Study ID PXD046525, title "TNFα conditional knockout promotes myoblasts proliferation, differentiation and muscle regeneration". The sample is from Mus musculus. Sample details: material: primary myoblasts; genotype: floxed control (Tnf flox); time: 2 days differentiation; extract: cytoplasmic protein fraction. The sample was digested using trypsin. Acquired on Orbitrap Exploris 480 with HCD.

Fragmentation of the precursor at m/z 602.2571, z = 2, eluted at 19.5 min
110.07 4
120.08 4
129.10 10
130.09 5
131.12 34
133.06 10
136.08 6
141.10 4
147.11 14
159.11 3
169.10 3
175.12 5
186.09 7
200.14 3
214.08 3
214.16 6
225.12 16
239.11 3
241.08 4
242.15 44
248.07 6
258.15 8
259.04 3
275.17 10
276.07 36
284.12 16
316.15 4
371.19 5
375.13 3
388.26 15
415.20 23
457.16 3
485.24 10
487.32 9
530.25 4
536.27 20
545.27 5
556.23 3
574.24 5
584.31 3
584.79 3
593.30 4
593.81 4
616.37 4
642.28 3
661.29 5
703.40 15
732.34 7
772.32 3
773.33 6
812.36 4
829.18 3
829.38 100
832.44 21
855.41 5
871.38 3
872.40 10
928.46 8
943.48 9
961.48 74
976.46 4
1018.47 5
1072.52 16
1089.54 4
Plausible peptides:
  DC(cam)VPAMMHSR - high
Monoisotopic mass: 1202.4995 Da
Bond coverage: 5 of 9
Protein match: WASH complex subunit 4 (Washc4, Q3UMB9)
Observed mass: 1202.500 Da
Order not fixed by the main ion series: D1-C2, P4-A5, M7-S9
Peaks accounted for: 110.07 Imm-H, 175.12 y1, 248.07 a2, 276.07 b2, 375.13 b3, 415.20 y7²⁺, 530.25 y4, 661.29 y5, 812.36 y7-NH3, 829.38 y7, 928.46 y8
Likely interfering peptide: LQEESEVLQK/2 at m/z 601.82, with 147.11 y1, 242.15 b2, 275.17 y2, 371.19 b3, 388.26 y3, 487.32 y4, 616.37 y5, 703.40 y6, 832.44 y7, 961.48 y8, 1089.54 y9